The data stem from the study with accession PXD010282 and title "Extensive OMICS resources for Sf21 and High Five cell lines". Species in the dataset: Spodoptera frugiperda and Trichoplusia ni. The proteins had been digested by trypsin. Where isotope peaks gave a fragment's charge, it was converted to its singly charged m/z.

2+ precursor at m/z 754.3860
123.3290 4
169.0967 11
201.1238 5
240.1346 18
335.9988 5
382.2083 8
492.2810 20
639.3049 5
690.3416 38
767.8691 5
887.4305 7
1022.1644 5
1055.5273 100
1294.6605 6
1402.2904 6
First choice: AAAPAAPAPTAAW(diox)GPR
Est. probability: 35%
Matched peaks: 169.0967: int(AP), 240.1346: int(AAP), 382.2083: b5, 639.3049: y13-NH3^2, 887.4305: y8, 1055.5273: y10, 1294.6605: y13